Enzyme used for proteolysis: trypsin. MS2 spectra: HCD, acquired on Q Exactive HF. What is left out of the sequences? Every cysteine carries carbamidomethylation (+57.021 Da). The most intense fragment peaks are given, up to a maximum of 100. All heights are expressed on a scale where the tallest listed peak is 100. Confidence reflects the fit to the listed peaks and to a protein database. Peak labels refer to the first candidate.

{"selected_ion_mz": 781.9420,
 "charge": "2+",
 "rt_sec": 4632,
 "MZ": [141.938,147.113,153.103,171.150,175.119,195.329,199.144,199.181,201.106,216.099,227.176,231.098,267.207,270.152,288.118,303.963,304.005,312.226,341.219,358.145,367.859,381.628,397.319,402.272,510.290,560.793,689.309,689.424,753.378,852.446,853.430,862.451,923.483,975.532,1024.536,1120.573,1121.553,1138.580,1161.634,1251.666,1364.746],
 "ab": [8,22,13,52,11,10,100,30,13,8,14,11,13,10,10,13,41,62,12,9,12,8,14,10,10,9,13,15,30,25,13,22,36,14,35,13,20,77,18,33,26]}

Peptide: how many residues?
Residue count: 14.

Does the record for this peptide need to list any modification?
The answer is no.

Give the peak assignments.
ion	m/z
y1	147.113
y4	510.290
y6	753.378
y7	852.446
y8	923.483
y9	1024.536
y10	1138.580
y11	1251.666
y12	1364.746
b2	199.144
b3	312.226
y10-18	1120.573
y10-17	1121.553
y10-18^2	560.793
a2	171.150
internal LL-28	199.181
internal NT	216.099
internal LL	227.176
internal LLN	341.219

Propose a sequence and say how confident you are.
VVLLNTAVNEYSIK, 99%

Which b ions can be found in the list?
b2 and b3.

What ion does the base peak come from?
Peak at m/z 199.144, assigned b2: the first 2 residues (VV), charge 1+.

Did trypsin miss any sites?
Missed sites: 0.